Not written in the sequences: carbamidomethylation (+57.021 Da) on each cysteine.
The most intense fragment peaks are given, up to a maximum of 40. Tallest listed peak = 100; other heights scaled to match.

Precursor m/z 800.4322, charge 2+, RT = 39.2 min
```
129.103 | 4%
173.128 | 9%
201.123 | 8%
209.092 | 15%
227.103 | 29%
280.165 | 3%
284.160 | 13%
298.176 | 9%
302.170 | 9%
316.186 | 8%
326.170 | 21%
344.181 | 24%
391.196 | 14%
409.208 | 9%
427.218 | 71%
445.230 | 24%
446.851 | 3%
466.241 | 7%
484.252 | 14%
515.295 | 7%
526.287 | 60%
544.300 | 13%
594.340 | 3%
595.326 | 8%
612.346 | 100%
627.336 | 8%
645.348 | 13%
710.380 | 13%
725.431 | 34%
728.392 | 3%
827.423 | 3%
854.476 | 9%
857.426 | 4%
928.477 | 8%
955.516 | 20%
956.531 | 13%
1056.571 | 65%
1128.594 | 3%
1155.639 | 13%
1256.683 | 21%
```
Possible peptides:
  (+42.01)-TTVTVTTEIPPRDK, 0.99
PTMs: acetylation on the N-terminus
Monoisotopic mass: 1598.8516 Da
Precursor error: -1.1 ppm
Matched intensity: 85%
Bonds covered: 8 of 13
From protein: Coiled-coil domain-containing protein 68 (CCDC68, Q9H2F9)
Position in protein: 2-15
Measured neutral mass: 1598.850 Da
Order not shown by the fragments: T1-V3, P11-K14
Fragment matches:
- y5, 612.346
- b4-H2O, 427.218
- y9, 1056.571
- b5-H2O, 526.287
- y6, 725.431
- b2-H2O, 227.103
- b3, 344.181
- b4, 445.230
- b3-H2O, 326.170
- y11, 1256.683
- y8, 955.516
- y10, 1155.639
- b6, 645.348
- b5, 544.300
- int TVT-H2O, 284.160
- int TV-CO, 173.128
- int TVT, 302.170
- y7, 854.476
- int TV, 201.123
- a3, 316.186
- b6-H2O, 627.336
- y5-NH3, 595.326
- y4, 515.295
- int PPRD, 466.241
- y1-H2O, 129.103
- b8-H2O, 857.426
- y5-H2O, 594.340
- b7-H2O, 728.392

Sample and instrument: Source organism: Homo sapiens. Cleavage enzyme: trypsin. Method used for fragmentation: HCD.